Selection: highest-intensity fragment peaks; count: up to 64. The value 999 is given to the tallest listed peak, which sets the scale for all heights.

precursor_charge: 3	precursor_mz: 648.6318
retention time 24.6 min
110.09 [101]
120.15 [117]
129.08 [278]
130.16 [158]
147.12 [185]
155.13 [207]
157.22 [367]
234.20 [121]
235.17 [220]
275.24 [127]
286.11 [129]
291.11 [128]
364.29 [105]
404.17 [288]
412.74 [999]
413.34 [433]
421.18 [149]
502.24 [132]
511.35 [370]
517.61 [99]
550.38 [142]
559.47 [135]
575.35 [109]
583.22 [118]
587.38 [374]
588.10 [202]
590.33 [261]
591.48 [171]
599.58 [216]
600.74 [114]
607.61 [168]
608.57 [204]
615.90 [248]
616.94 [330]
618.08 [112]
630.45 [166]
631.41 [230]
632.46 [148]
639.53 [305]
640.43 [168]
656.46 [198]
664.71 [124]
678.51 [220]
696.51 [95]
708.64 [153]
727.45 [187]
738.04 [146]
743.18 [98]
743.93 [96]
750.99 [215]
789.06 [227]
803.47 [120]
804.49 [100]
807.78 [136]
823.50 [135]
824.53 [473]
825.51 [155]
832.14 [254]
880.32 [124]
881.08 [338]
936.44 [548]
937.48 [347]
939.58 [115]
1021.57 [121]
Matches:
1) AIPGMYNEEDPHADEKK, firm
Mods: none | Calculated mass: 1942.8731 Da | Share of listed intensity explained: 37% | Cleavages seen: 13 of 16 | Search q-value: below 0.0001 | From protein: Alpha-1,4 glucan phosphorylase (TGME49_310670, S8EYF4) | Position in protein: 36-52 | Protein's organism: Toxoplasma gondii | Precursor neutral mass: 1942.874 Da | Order taken from the database: A1-I2, A13-D14
Marked peaks:
  110.09 imm. H
  147.12 y1
  157.22 a2
  275.24 y2
  364.29 y6(2+)
  404.17 y3
  412.74 y7(2+)
  502.24 y4-NH3
  587.38 y15(3+)
  590.33 y5
  599.58 y10(2+)
  656.46 y11(2+)
  727.45 y6
  738.04 y12(2+)
  803.47 y13(2+)
  824.53 y7
  825.51 y7 isotope
  832.14 y14(2+)
  880.32 y15(2+)
  939.58 y8

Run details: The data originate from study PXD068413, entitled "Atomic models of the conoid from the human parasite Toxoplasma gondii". This one is from Toxoplasma gondii. The proteins had been digested by trypsin. Data acquired on Orbitrap Eclipse. Fragment tolerance: 0.5 m/z.